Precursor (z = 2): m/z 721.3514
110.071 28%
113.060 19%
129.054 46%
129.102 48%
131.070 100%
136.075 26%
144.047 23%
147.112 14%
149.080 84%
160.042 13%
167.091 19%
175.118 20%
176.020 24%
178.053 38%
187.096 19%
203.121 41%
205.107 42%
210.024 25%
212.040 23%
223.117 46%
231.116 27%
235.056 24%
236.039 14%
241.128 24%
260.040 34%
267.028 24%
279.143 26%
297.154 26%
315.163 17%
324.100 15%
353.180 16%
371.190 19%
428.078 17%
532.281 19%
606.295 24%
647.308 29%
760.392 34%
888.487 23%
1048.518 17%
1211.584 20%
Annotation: a2+ at 203.121, y6+ at 760.392, y5+ at 647.308, b2+ at 231.116, immonium Y at 136.075, y9++ at 606.295, y7+ at 888.487, y1+ at 175.118, y9+ at 1211.584, y4+ at 532.281, y8+ at 1048.518
Match: MVYC(cam)KIDQTQR
Posterior probability: 0.99
Modified residues: carbamidomethylation on C4
Calculated mass: 1440.6854 Da
Precursor error: +2.0 ppm
Intensity explained: 24%
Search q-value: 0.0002
Organism: Mus musculus
Stretches of unproven order: M1-V2, Q8-Q10

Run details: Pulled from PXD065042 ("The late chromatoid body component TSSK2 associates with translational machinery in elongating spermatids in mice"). The sample is from Mus musculus. Recorded for this sample: strain: C57BL/6; material: testis lysate; treatment: anti-TSSK2 immunoprecipitation; extract: co-immunoprecipitation on Protein G beads. Protease: trypsin. The measurements used Q Exactive HF as the mass spectrometer and HCD for fragmentation.